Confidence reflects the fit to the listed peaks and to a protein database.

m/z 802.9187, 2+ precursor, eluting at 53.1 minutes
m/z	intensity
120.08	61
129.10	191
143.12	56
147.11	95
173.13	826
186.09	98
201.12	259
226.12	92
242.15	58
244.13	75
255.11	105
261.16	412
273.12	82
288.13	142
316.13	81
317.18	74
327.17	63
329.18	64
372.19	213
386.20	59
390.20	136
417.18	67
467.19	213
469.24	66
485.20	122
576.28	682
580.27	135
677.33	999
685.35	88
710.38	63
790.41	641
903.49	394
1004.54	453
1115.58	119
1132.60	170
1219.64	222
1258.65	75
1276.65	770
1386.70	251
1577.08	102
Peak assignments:
y1	147.11
y2	261.16
y3	390.20
y4	576.28
y5	677.33
y6	790.41
y7	903.49
y8	1004.54
y9	1132.60
y10	1219.64
y11	1276.65
b2	201.12
b3	329.18
b4	386.20
y1-18	129.10
y2-17	244.13
y3-18	372.19
y9-17	1115.58
y11-18	1258.65
y12-18	1386.70
a2	173.13
QG internal	186.09
LQ internal	242.15
QGS-18 internal	255.11
QGS internal	273.12
TW internal	288.13
WE internal	316.13
TWE internal	417.18
What it could be:
1. SLQGSQTLLTWENK | 99%
PTMs: none; Calculated monoisotopic mass: 1603.8206 Da; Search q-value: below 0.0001

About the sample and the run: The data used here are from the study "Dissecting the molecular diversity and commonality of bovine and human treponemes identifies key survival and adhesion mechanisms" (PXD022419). Experimental condition: organism: Treponema phagedenis; material: cell pellet. Protein cleavage by trypsin. Data were collected on Q Exactive.